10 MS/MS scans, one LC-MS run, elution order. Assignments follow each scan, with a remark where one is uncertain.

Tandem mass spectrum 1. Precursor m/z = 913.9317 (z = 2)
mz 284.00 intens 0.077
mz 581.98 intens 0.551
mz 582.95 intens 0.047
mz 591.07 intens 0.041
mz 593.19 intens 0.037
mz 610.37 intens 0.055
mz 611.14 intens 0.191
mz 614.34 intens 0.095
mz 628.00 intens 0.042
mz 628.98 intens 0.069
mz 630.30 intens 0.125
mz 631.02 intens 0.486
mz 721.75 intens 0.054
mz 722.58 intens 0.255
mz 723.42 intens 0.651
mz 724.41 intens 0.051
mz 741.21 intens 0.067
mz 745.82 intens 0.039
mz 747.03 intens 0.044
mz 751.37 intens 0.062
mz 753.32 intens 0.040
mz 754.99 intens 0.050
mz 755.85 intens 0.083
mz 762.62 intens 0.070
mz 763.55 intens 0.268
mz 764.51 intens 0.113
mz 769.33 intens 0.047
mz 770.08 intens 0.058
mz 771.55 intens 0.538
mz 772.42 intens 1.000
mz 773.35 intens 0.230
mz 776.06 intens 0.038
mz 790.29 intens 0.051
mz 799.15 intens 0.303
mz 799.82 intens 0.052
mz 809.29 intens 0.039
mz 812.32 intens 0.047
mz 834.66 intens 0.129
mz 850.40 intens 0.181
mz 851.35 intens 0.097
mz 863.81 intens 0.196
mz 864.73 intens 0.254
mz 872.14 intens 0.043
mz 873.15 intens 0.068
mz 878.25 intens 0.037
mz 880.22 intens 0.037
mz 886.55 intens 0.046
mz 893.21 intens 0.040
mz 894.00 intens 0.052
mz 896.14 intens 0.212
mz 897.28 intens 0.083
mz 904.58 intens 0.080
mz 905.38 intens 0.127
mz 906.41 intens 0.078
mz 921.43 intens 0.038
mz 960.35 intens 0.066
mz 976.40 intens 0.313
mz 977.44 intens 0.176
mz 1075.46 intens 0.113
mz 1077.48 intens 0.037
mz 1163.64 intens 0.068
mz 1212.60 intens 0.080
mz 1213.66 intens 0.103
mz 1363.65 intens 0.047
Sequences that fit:
- SAAPSEAHVAPSEETSQK at M+1 99%
Peaks accounted for: b7 at 614.34 | b8 at 751.37 | y7-H2O at 790.29 | y15(2+) at 799.15 | y16(2+) at 834.66 | b9 at 850.40 | b9+i at 851.35 | p-H2O(2+) at 904.58 | y8 at 905.38 | y8+i at 906.41 | b10 at 921.43 | y9 at 976.40 | y9+i at 977.44 | y10 at 1075.46 | a12 at 1077.48 | y11 at 1212.60 | b14 at 1363.65

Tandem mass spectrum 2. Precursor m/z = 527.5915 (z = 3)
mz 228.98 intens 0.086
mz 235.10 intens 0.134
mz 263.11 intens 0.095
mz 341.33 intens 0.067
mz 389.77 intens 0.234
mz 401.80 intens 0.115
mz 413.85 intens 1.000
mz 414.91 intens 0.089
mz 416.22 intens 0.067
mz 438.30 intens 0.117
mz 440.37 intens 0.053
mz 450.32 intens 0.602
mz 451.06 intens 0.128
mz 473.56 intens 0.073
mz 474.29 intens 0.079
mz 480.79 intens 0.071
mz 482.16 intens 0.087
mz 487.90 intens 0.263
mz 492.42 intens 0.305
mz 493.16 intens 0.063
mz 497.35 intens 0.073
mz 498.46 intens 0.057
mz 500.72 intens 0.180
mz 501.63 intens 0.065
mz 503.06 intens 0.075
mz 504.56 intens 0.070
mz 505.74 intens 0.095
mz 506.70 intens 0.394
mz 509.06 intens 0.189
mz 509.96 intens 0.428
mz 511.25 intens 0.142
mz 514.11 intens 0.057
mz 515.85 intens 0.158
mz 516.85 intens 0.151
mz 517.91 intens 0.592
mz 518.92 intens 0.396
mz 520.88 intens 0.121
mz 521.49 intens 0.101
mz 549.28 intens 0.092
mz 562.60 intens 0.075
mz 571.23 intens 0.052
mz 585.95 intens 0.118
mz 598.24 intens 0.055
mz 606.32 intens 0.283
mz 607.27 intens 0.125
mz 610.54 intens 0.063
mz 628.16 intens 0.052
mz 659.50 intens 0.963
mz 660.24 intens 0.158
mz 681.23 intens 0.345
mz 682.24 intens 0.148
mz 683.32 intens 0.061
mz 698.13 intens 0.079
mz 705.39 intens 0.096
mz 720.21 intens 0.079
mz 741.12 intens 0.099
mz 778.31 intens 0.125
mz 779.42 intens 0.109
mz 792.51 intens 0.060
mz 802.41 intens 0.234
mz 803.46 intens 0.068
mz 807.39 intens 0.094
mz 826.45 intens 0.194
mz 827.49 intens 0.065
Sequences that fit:
- RFDM(+15.99)DPPVGPFGTK at M+1 65%
Peaks accounted for: b6(2+) at 389.77 | y8(2+) at 401.80 | b7(2+) at 438.30 | y9(2+) at 450.32 | b8(2+) at 487.90 | p-H2O(3+) at 521.49 | y5 at 549.28 | y6 at 606.32 | y6+i at 607.27 | b5 at 681.23 | b5+i at 682.24 | y7 at 705.39 | b6 at 778.31 | y8 at 802.41 | y8+i at 803.46

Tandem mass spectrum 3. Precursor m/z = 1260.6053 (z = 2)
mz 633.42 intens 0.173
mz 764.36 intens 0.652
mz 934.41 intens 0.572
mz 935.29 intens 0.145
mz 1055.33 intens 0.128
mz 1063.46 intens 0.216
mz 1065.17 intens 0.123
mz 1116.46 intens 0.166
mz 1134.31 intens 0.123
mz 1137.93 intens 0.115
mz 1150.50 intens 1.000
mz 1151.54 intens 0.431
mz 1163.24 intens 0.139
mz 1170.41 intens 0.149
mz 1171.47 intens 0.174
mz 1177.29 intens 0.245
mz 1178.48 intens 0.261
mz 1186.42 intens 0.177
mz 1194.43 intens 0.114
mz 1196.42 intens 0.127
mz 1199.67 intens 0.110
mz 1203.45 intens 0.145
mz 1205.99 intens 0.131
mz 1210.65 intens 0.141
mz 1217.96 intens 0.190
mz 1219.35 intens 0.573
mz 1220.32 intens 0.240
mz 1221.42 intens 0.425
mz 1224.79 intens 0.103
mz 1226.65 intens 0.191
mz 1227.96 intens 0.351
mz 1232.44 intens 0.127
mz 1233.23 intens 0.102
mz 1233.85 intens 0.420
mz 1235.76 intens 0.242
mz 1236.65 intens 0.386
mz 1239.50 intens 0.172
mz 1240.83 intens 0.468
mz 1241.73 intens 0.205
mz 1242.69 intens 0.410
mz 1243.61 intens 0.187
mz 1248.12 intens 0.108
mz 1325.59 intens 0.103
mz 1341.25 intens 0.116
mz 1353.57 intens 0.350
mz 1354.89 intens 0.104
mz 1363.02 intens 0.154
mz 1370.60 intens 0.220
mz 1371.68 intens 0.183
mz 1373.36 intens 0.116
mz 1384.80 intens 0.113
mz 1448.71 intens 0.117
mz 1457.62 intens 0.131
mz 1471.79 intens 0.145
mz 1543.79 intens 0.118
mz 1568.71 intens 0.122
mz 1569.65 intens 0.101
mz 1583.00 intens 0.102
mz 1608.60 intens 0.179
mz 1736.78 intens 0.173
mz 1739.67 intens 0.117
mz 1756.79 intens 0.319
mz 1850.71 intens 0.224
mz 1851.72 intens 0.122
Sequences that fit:
- LSAVDALNQC(+57.02)NAISEGIMTDELR 90%
Peaks accounted for: y5 at 633.42 | y6 at 764.36 | y8 at 934.41 | y8+i at 935.29 | b10-NH3 at 1055.33 | y9 at 1063.46 | y10 at 1150.50 | y10+i at 1151.54 | b11 at 1186.42 | b12-H2O at 1239.50 | b13-NH3 at 1353.57 | b13 at 1370.60 | b13+i at 1371.68 | y13 at 1448.71 | b14 at 1457.62 | b15-H2O at 1568.71 | y14 at 1608.60 | y15 at 1736.78 | b17 at 1756.79 | y16 at 1850.71 | y16+i at 1851.72

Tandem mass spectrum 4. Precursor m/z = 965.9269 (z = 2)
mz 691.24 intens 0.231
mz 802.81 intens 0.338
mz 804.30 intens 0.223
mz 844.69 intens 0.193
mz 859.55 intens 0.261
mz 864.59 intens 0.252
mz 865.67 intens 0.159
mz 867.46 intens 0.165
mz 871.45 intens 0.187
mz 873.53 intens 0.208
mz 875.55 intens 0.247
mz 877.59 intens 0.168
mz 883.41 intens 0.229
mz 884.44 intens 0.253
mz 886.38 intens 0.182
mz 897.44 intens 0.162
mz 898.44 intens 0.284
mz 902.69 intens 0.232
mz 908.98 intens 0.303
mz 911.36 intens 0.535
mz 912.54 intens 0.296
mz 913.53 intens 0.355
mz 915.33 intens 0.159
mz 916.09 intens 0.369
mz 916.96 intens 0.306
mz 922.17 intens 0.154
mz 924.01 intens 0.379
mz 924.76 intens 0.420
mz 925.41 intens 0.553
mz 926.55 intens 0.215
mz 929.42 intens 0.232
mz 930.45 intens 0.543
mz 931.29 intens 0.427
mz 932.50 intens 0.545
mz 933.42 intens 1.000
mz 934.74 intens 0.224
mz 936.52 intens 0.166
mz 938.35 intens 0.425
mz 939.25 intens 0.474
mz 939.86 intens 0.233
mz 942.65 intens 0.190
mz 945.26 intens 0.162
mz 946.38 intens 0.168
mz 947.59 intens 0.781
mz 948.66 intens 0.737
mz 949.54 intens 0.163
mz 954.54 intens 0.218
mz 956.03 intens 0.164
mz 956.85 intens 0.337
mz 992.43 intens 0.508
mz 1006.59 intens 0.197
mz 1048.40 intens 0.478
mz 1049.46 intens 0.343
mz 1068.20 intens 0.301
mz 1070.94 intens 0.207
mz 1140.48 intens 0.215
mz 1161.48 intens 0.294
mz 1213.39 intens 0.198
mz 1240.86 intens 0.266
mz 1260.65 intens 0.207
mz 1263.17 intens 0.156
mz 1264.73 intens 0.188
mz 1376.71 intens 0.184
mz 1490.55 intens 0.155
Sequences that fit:
- YYGGN(+0.98)DVIDEIENLC(+57.02)R 90%
Peaks accounted for: y5 at 691.24 | y14(2+) at 802.81 | y6 at 804.30 | b8 at 883.41 | y15(2+) at 884.44 | y7-H2O at 915.33 | y7 at 933.42 | p-H2O(2+) at 956.85 | y8 at 1048.40 | y8+i at 1049.46 | y9 at 1161.48 | y10 at 1260.65 | y12 at 1490.55

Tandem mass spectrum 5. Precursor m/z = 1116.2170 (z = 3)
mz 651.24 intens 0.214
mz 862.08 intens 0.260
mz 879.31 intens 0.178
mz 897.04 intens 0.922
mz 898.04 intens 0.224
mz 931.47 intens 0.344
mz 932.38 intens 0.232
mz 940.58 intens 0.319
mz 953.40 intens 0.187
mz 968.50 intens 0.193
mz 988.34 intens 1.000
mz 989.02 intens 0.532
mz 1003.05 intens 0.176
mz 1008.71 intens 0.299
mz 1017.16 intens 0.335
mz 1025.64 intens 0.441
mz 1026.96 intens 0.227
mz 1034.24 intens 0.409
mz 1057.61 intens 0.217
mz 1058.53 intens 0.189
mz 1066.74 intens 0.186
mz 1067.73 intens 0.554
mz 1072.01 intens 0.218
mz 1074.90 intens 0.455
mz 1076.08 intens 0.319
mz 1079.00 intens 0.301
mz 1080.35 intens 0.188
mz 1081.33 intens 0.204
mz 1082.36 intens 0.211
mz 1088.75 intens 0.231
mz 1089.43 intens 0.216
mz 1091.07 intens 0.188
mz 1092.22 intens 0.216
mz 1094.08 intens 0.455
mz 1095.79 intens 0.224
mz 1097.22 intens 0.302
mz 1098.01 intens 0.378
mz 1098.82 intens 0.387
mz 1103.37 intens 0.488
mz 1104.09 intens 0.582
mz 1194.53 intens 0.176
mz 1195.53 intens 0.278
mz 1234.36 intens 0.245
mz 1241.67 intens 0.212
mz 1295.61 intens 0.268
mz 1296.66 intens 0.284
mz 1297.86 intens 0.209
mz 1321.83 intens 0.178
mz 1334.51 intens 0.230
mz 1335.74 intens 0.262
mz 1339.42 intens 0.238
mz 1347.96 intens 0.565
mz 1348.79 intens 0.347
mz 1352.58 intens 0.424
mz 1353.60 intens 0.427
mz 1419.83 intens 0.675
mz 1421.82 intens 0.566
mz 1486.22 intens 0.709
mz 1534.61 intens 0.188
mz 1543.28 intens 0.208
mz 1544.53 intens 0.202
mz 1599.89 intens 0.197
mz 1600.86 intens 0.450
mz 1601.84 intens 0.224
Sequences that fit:
- NTSAEVIQHGAC(+57.02)LGLGLASLGTADEEVFEDIK at M+2 90%
Peaks accounted for: y5 at 651.24 | y7 at 879.31 | b18(2+) at 897.04 | b19(2+) at 940.58 | y8 at 1008.71 | b21(2+) at 1025.64 | y10 at 1194.53 | y11 at 1295.61 | y12-H2O at 1334.51 | b27(2+) at 1347.96 | y12 at 1352.58 | b30(2+) at 1543.28 | b31(2+) at 1599.89

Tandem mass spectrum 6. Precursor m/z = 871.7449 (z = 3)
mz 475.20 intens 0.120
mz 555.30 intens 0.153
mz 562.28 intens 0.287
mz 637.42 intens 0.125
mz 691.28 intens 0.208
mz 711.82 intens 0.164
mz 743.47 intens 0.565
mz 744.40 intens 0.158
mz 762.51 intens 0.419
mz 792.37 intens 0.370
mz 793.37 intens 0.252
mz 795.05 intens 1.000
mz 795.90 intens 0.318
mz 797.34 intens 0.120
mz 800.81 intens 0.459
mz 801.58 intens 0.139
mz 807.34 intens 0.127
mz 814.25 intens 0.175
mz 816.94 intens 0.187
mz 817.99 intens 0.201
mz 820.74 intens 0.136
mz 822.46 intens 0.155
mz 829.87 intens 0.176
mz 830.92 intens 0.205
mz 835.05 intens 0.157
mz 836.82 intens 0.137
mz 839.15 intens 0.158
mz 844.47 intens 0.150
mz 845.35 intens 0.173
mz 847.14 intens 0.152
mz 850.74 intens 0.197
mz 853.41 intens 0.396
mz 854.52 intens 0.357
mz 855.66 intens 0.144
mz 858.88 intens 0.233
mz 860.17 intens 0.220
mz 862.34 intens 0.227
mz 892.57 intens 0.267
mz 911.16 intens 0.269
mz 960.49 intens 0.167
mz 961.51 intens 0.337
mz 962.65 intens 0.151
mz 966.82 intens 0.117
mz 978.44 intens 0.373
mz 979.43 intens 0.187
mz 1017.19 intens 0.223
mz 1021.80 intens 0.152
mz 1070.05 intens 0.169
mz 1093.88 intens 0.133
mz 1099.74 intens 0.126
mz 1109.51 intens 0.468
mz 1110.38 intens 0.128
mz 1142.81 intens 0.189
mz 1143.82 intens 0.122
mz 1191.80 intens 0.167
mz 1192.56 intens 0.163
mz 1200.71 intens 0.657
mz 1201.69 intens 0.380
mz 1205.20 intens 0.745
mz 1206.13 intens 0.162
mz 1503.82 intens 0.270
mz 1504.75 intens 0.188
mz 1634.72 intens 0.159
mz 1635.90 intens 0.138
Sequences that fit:
- LVPFNPEYLDESVMWTESGDVGK at M+1 90%
Peaks accounted for: y5 at 475.20 | y10(2+) at 555.30 | y6 at 562.28 | y7 at 691.28 | b13-H2O(2+) at 743.47 | y8 at 792.37 | b7 at 797.34 | b14(2+) or y15-H2O(2+) at 817.99 | b15(2+) at 911.16 | b8 at 960.49 | b16(2+) at 961.51 | y9 at 978.44 | y9+i at 979.43 | b17-H2O(2+) at 1017.19 | y18(2+) at 1021.80 | y10 at 1109.51 | y10+i at 1110.38 | y21(2+) at 1200.71 | b21(2+) at 1205.20 | b13 at 1503.82 | b13+i at 1504.75 | b14 or y15-H2O at 1634.72

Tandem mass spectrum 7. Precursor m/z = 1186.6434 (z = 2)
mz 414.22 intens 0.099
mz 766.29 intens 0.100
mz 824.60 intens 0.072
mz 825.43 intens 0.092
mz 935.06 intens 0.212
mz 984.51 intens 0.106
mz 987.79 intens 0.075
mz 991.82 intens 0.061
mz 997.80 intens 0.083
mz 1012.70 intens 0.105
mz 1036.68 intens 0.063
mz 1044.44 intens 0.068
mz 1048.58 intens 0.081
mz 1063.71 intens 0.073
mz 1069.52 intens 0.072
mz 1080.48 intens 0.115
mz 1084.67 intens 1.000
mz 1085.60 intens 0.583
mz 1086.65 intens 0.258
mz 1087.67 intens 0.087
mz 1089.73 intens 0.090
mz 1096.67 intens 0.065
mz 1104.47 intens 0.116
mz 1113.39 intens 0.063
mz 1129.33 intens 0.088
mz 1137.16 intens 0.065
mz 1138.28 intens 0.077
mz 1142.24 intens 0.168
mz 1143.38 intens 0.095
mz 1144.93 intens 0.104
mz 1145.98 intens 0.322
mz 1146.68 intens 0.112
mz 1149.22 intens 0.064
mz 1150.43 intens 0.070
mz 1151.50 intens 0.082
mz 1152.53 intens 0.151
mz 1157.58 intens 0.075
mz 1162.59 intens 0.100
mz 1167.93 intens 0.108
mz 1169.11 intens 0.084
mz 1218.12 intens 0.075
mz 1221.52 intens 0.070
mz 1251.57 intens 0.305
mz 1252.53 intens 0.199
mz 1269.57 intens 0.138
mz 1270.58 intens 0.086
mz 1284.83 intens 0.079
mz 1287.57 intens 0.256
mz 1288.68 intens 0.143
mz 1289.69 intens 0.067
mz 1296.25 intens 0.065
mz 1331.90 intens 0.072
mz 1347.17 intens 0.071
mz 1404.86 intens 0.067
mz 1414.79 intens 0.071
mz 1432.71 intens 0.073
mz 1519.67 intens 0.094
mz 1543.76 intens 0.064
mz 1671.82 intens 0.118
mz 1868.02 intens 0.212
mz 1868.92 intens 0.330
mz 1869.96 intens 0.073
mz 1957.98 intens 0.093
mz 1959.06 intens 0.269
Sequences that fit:
- SIFGVPVEEETVPYPSLIPVAK at M+1 99%
Peaks accounted for: y4 at 414.22 | y8 at 824.60 | y18(2+) at 984.51 | y9 at 987.79 | y19(2+) at 1012.70 | b10-H2O at 1069.52 | y10 at 1084.67 | y10+i at 1085.60 | b12-H2O at 1269.57 | b12-H2O+i at 1270.58 | y12 at 1284.83 | b12 at 1287.57 | b12+i at 1288.68 | a14 at 1519.67 | y15 at 1671.82 | y17 at 1868.02 | b18 at 1957.98

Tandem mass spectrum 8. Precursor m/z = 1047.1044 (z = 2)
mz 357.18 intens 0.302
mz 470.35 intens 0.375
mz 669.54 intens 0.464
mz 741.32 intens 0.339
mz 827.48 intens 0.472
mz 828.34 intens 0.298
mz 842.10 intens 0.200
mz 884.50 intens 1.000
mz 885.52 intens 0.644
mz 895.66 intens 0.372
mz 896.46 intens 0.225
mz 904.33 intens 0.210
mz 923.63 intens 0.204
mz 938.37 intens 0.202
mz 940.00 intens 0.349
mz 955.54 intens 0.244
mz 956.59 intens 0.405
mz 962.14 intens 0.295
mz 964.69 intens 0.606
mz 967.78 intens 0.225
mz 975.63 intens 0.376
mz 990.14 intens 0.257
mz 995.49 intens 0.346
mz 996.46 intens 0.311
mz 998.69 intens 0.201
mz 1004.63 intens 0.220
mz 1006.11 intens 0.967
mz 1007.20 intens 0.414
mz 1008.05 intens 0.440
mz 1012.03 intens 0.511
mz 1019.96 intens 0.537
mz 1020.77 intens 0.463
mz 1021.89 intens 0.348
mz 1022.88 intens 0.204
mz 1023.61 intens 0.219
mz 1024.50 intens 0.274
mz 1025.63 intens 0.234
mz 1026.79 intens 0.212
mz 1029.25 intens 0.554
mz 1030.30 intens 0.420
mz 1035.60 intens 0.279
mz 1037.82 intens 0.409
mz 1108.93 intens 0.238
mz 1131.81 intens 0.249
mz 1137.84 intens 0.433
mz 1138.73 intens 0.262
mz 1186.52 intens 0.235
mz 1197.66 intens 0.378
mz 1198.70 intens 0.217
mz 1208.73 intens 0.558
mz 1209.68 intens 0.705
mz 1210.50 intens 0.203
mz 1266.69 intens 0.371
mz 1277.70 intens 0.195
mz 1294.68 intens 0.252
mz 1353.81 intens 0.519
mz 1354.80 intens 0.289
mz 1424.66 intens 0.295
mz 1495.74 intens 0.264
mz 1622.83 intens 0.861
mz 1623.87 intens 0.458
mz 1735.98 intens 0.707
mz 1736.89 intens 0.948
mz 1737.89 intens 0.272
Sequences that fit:
- AINVDILGVELAGSAAQLPLK at M+1 75%
- AIN(+0.98)VDILGVELAGSAAQLPLK 10%
Peaks accounted for under the best match: y3 at 357.18 | y4 at 470.35 | y6 at 669.54 | y8 at 827.48 | y8+i at 828.34 | y9 at 884.50 | y9+i at 885.52 | b9 at 895.66 | y10 at 955.54 | b10 at 1024.50 | p-H2O(2+) at 1037.82 | y12 at 1197.66 | y12+i at 1198.70 | b12 at 1208.73 | y14 at 1353.81 | y14+i at 1354.80 | b17 at 1622.83 | b17+i at 1623.87 | b18 at 1735.98

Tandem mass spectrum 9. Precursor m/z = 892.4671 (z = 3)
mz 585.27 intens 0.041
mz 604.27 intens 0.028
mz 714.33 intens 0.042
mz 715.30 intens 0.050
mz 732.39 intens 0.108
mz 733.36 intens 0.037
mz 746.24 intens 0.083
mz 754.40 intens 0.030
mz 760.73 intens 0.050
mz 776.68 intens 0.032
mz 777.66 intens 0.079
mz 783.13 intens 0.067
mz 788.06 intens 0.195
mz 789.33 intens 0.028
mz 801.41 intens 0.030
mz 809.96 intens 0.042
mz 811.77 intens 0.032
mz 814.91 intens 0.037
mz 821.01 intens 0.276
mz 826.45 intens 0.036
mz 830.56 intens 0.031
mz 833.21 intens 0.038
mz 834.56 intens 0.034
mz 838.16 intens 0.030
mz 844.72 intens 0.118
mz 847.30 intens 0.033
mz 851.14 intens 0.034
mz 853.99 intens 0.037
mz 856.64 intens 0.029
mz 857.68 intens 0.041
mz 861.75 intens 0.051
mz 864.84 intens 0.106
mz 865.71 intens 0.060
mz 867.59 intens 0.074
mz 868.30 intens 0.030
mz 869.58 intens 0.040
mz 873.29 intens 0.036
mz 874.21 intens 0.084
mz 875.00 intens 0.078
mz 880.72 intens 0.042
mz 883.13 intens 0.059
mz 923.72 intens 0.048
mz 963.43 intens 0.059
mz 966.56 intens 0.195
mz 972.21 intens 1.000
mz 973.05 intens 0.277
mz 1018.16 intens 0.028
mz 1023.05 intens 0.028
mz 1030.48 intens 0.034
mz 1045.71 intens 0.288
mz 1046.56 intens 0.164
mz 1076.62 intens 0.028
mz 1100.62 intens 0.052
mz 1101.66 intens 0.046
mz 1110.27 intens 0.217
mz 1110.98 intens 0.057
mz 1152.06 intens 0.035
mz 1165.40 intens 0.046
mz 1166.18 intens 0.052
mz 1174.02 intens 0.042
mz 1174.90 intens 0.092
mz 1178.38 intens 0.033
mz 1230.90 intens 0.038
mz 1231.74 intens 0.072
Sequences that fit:
- TLLQEFPSALGPDTVDAYLFHLAR at M+1 90%
Peaks accounted for: b5 at 585.27 | b6 at 732.39 | b6+i at 733.36 | y14(2+) at 788.06 | y22(3+) at 821.01 | y15(2+) at 844.72 | y18(2+) at 972.21 | y19(2+) at 1045.71 | b10 at 1100.62 | y20(2+) at 1110.27

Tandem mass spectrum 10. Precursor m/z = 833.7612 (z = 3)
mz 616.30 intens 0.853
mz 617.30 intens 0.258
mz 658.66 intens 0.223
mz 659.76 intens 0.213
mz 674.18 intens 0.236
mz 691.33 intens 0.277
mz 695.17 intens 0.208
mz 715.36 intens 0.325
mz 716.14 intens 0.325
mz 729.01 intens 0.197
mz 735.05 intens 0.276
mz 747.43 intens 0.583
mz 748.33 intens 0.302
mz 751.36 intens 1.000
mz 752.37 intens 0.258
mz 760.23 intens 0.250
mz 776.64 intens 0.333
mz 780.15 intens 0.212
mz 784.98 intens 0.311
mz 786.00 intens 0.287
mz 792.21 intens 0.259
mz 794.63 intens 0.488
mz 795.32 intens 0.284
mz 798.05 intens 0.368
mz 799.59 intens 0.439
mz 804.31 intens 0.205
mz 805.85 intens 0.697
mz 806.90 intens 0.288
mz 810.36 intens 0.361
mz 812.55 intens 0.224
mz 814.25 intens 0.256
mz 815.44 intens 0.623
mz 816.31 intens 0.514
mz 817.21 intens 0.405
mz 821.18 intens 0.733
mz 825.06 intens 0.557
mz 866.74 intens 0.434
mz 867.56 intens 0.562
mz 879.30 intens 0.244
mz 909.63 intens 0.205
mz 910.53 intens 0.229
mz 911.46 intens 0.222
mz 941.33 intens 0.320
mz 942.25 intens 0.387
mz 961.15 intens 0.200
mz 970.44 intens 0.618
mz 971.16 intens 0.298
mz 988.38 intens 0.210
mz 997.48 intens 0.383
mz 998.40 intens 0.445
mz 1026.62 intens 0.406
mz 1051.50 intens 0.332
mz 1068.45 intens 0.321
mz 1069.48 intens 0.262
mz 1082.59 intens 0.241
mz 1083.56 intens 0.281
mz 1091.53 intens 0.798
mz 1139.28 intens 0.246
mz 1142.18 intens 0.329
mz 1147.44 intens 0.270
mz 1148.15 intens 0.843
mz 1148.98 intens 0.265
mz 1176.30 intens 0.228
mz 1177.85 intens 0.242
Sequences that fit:
- IFSGTANPSLAQEIASYMGLELGK at M+2 90%
Peaks accounted for: y6 at 616.30 | y6+i at 617.30 | b7 at 691.33 | b14(2+) at 715.36 | y7 at 747.43 | y7+i at 748.33 | b15(2+) at 751.36 | b16(2+) at 794.63 | y8 at 910.53 | b18(2+) at 941.33 | y18(2+) or b19-H2O(2+) at 961.15 | b19(2+) or b10-H2O at 970.44 | b10 at 988.38 | y9 at 997.48 | b20(2+) at 1026.62 | y10 at 1068.45 | y10+i at 1069.48 | b21(2+) at 1091.53 | b23(2+) at 1176.30

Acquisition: enzyme=trypsin. Fragmentation technique: CID. Expect fragment mass errors of up to 0.5 m/z.